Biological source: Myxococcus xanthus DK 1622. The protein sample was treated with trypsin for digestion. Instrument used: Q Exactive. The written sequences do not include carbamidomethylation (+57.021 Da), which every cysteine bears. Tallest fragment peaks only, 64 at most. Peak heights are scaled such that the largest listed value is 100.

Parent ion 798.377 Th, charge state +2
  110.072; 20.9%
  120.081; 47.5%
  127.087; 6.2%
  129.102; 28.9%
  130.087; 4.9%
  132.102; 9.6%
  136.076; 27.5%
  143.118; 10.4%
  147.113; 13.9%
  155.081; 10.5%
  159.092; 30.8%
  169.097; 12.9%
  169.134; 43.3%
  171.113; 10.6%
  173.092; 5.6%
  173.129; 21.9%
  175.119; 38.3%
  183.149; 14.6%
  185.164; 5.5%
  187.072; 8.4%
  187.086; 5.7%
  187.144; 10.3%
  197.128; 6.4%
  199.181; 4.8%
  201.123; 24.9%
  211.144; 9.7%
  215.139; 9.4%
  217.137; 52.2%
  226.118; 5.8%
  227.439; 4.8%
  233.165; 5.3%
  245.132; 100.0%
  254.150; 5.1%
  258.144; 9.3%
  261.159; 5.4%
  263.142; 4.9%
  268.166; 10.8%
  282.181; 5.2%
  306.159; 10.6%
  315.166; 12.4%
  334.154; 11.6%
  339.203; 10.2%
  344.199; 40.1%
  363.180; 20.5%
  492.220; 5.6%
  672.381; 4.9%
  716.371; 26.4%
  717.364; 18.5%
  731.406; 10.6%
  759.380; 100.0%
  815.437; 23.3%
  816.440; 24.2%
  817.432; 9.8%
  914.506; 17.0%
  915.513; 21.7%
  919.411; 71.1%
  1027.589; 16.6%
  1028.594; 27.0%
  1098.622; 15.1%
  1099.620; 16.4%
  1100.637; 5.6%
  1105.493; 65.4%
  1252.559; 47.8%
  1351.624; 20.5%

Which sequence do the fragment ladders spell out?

The precursor, m/z 798.377 with charge state 2+, has neutral mass 1594.739 Da.

y series, read from the C-terminus, beginning at water plus a proton (19.018):
y1 175.119: +156.101 = R
y2 306.159: +131.040 = M
y3 363.180: +57.021 = G
y4 492.220: +129.040 = E
y? 759.380: +267.160 = an unresolved gap
y? 919.411: +160.031 = C(+57.02)
y? 1105.493: +186.082 = W
y? 1252.559: +147.066 = F
y? 1351.624: +99.065 = V
Step from the last y ion to MH+: 244.12 = perhaps F + P, or L/I + M (order unknown)

With a proton (1.007) as the starting point, the b ladder from the N-terminus reads:
b2 245.132: +244.125 = perhaps F + P, or L/I + M (order unknown)
b3 344.199: +99.067 = V

Partial sequence: [244.125 Da]VFWC[267.160 Da]EGMR.

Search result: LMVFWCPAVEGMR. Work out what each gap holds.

Gap 244.125 -> LM (244.125)
Gap 267.160 -> PAV (267.158)
Calculated mass 1594.746 Da; observed 1594.739 Da.

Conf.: 99%
What each peak is: 175.119 is y1, 306.159 is y2, 363.180 is y3, 492.220 is y4, 759.380 is y7, 919.411 is y8, 1105.493 is y9, 1252.559 is y10, 1351.624 is y11, 245.132 is b2, 344.199 is b3, 217.137 is a2, 143.118 is AV-28 internal, 169.097 is PA internal, 171.113 is AV internal, 187.072 is EG internal, 268.166 is PAV internal, 334.154 is FW internal, 120.081 is immonium F, 159.092 is immonium W